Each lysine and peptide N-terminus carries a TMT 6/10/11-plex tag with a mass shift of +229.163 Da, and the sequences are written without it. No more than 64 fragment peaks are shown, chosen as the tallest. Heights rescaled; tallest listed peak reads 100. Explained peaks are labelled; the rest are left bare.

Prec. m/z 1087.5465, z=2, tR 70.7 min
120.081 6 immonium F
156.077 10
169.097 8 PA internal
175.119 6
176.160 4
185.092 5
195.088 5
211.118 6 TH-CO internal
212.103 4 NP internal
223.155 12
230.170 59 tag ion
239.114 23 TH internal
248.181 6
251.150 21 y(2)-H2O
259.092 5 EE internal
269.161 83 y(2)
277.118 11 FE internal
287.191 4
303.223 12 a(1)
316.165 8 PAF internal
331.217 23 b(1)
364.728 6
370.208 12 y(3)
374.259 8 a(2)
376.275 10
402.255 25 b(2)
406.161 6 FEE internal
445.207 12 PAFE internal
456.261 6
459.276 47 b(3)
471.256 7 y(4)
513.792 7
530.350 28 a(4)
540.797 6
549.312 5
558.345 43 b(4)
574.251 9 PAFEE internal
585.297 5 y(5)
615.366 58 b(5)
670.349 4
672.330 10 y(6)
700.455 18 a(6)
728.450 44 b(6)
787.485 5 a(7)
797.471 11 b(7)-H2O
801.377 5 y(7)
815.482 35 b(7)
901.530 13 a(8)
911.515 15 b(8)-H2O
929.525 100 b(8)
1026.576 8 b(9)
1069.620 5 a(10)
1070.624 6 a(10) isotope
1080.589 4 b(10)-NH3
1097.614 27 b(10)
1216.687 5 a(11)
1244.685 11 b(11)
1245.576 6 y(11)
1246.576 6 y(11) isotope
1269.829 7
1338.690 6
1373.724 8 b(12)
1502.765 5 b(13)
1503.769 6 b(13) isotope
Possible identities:
  TAGVGLSNPAFEESNTTHL (confidence 99%)
Modified residues: only the fixed ones | Molecular formula: C91[13C]4H149N24[15N]O33 | Precursor error: -3.2 ppm | Protein: Uncharacterized protein, isoform B (Glug, A0A0B4KGW3) | Organism: Drosophila melanogaster | Measured neutral mass: 2173.078 Da

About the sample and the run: This sample is of Drosophila melanogaster origin. The peptides come from proteins digested with trypsin. Mass spectrometer: Orbitrap Fusion. Fragmentation method: HCD.